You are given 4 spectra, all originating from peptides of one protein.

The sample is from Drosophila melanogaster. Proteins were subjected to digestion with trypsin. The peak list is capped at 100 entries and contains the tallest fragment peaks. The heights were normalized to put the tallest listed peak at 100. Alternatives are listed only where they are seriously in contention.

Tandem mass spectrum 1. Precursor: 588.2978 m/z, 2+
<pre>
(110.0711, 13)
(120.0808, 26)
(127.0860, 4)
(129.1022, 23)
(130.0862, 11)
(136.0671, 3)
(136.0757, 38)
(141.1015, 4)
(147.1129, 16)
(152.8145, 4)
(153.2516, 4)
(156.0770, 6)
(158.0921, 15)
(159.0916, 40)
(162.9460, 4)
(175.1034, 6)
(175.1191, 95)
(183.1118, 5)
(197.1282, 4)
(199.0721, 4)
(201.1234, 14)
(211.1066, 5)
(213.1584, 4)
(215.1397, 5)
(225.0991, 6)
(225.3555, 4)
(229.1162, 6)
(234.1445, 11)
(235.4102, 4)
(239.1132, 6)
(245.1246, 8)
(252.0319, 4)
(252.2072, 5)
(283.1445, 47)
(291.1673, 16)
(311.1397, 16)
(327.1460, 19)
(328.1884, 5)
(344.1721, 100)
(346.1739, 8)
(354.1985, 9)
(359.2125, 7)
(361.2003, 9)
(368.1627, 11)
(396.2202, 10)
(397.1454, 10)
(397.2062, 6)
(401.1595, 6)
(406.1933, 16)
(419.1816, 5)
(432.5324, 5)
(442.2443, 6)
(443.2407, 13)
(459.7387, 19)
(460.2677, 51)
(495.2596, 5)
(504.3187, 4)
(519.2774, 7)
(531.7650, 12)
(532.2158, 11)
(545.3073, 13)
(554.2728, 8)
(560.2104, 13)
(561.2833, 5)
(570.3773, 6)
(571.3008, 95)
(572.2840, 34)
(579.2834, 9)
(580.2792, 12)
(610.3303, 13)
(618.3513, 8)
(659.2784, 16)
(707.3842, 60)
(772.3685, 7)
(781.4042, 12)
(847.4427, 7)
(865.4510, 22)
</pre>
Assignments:
y1: 147.1129
y4: 442.2443
y6: 610.3303
y7: 707.3842
y7(2+): 354.1985
y9: 865.4510
b2: 311.1397
b3: 368.1627
y1-H2O: 129.1022
y1-NH3: 130.0862
y5-H2O: 495.2596
y9-H2O: 847.4427
a2: 283.1445
parent-H2O(2+): 579.2834
Imm-H: 110.0711
Imm-F: 120.0808
Imm-Y: 136.0757
Proposed peptide: FYGTPPASAHK - 0.98

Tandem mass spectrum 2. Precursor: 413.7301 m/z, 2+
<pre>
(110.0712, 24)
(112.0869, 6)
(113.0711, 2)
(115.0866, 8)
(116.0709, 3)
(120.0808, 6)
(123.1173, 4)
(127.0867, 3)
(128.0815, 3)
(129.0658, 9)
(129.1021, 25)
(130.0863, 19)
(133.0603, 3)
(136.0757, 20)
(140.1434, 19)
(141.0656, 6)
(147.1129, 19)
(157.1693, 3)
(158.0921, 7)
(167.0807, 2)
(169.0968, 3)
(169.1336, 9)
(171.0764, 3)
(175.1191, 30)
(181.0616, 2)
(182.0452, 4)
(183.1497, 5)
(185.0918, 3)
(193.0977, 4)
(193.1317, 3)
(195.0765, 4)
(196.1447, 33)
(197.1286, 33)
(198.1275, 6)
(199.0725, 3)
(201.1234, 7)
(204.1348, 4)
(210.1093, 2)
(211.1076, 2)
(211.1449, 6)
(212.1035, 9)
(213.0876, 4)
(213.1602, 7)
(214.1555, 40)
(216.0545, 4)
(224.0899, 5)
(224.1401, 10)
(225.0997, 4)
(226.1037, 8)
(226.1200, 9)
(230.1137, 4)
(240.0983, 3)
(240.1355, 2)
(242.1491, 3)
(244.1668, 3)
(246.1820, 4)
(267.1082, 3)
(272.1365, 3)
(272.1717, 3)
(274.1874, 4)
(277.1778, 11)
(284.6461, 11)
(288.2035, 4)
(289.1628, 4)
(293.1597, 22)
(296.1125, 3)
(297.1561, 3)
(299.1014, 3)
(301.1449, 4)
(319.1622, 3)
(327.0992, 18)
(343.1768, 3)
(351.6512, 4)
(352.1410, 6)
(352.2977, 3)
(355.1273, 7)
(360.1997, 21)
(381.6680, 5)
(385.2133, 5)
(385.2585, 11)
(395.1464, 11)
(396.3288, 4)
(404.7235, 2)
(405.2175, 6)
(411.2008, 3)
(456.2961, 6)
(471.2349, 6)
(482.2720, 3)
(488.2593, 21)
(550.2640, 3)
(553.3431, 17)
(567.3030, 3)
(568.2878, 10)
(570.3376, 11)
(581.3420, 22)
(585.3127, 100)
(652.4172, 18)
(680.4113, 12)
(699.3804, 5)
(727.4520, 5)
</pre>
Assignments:
y1: 175.1191
y2: 289.1628
y3: 360.1997
y4: 488.2593
y5: 585.3127
y5(2+): 293.1597
b2: 242.1491
y1-NH3: 158.0921
y2-NH3: 272.1365
y3-NH3: 343.1768
y4-NH3: 471.2349
y5-NH3: 568.2878
y5-NH3(2+): 284.6461
b2-H2O: 224.1401
a2: 214.1555
parent-H2O(2+): 404.7235
parent-NH3(2+): 405.2175
int PQA: 297.1561
int PQAN: 411.2008
Imm-R-NH3: 112.0869
Proposed peptide: QLPQANR - 0.98

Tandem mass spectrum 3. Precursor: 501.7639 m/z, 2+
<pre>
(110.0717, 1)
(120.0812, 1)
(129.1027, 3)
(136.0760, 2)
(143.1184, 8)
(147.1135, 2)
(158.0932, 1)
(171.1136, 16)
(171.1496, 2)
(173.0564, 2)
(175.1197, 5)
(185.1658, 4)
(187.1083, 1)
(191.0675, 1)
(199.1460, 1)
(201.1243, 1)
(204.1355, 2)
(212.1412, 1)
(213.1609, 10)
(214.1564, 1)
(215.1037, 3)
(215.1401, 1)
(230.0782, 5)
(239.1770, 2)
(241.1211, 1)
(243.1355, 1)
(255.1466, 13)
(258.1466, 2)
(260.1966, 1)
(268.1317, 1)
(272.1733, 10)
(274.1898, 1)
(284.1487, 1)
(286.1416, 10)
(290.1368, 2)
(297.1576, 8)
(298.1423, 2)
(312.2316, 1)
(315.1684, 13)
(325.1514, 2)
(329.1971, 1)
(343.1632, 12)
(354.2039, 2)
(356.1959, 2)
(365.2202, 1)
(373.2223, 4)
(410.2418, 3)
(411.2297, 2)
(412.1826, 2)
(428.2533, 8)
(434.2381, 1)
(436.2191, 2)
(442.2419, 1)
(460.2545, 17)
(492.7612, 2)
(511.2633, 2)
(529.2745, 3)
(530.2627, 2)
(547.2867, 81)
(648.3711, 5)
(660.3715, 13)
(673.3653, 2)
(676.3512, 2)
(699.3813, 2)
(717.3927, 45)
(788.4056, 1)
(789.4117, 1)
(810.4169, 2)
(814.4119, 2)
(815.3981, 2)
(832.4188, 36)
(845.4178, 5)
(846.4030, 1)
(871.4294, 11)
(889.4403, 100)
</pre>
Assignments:
y1: 175.1197
y2: 272.1733
y3: 373.2223
y4: 460.2545
y5: 547.2867
y6: 660.3715
y7: 717.3927
y8: 832.4188
y9: 889.4403
b2: 171.1136
b3: 286.1416
b4: 343.1632
y1-NH3: 158.0932
y2-NH3: 255.1466
y3-NH3: 356.1959
y4-H2O: 442.2419
y5-H2O: 529.2745
y5-NH3: 530.2627
y7-H2O: 699.3813
y8-H2O: 814.4119
y8-NH3: 815.3981
y9-H2O: 871.4294
y9-H2O(2+): 436.2191
b3-H2O: 268.1317
b4-H2O: 325.1514
a2: 143.1184
a3: 258.1466
a4: 315.1684
parent-H2O(2+): 492.7612
int GD: 173.0564
int LS: 201.1243
int GDG: 230.0782
Proposed peptide: IGDGLSSTPR - 0.99

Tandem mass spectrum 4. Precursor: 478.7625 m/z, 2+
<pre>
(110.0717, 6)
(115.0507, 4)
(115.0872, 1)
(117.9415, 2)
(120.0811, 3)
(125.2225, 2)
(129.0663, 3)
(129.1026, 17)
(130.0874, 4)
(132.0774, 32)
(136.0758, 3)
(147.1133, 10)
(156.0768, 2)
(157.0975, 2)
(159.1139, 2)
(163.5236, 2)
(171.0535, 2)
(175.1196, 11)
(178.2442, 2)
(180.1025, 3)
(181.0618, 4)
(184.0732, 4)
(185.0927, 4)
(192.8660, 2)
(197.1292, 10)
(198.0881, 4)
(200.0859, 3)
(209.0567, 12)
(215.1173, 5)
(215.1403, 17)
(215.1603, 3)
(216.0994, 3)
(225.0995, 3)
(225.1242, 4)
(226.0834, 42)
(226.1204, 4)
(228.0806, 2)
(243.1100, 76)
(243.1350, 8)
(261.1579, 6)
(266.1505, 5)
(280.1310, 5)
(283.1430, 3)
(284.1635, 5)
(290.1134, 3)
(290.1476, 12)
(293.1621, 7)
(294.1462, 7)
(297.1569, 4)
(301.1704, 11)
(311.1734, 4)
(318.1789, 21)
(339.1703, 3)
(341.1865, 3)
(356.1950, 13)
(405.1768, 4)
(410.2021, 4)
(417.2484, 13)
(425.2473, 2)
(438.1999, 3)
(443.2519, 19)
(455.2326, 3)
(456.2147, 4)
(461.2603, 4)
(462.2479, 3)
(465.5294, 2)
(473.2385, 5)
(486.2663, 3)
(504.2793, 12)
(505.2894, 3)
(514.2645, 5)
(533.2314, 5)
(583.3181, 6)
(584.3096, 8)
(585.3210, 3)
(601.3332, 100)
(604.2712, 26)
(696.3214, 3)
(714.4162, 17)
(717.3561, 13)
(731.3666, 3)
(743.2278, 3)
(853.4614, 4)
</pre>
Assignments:
y1: 147.1133
y2: 261.1579
y3: 318.1789
y4: 417.2484
y5: 504.2793
y6: 601.3332
y6(2+): 301.1704
y7: 714.4162
b2: 243.1100
b3: 356.1950
y1-H2O: 129.1026
y1-NH3: 130.0874
y5-H2O: 486.2663
y6-H2O: 583.3181
y6-NH3: 584.3096
b2-H2O: 225.0995
b2-NH3: 226.0834
b3-NH3: 339.1703
a2: 215.1173
int VG: 157.0975
int PS: 185.0927
int PSV-H2O: 266.1505
int PSV: 284.1635
int PSVG: 341.1865
Proposed peptide: NQIPSVGNK - 0.99

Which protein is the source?
Rac GTPase-activating protein 1 (tum, Q9N9Z9).

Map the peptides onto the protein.
NQIPSVGNK (184-192), IGDGLSSTPR (271-280), QLPQANR (495-501), FYGTPPASAHK (614-624).

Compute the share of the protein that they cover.
The peptides include 37 of the 625 residues of the protein (6%).